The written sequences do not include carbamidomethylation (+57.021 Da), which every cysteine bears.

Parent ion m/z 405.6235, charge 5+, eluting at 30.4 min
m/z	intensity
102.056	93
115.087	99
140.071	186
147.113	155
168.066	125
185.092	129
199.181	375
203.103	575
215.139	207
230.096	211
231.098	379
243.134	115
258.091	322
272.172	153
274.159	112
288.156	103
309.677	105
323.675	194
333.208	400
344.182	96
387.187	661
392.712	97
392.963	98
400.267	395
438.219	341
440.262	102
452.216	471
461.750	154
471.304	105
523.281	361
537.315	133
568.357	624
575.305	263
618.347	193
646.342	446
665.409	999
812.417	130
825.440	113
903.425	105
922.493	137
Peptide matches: {"TELLPSRPHAPCPPAPRK": "99%"}
Modified residues: only the fixed ones | Chemical formula: C89H146N28O24S | Precursor mass error: +1.3 ppm | Bond coverage: 10 of 17 | Measured neutral mass: 2023.081 Da | Order not shown by the fragments: T1-E2, P5-A10, P16-R17
Explained peaks:
E immonium 102.056
y1 147.113
internal-PS 185.092
a2 203.103
internal-EL-CO 215.139
internal-PC-CO 230.096
b2 231.098
internal-EL 243.134
internal-PC 258.091
y6^2 333.208
b3 344.182
y3 400.267
y8^2 461.750
y4 471.304
y14^3 523.281
y5 568.357
internal-PSRPH 575.305
internal-PSRPHA 646.342
y6 665.409
y7 825.440
y8 922.493

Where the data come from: organism=Homo sapiens. The sample: strain: HEK293; material: cells; fraction: 03. The enzyme used for digestion was trypsin. MS2 fragmentation method: HCD.